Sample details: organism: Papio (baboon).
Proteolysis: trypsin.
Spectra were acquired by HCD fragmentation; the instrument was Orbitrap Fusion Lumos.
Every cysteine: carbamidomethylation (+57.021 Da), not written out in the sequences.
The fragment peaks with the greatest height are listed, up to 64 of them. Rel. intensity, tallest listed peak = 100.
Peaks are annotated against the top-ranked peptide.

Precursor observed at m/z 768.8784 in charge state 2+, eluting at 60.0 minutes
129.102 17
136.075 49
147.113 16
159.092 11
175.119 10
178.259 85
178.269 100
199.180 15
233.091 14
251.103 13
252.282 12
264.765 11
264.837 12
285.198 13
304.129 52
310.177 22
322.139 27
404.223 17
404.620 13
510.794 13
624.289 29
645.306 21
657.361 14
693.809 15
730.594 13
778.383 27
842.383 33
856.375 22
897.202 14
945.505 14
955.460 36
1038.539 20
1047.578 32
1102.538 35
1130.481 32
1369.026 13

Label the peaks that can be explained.
y1 +R = 175.12, y4 +GAT = 404.22, y8 = 842.38, y9 +L = 955.46, y10 +F = 1102.54, b2 +YS = 251.10, b3 +A = 322.14, y8-CH4SO = 778.38, y10-CH4SO = 1038.54, b2-H2O = 233.09, b3-H2O = 304.13, imm(Y) = 136.08

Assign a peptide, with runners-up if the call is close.
YSALFLGM[Oxidation]AYGATR
Probability: 99%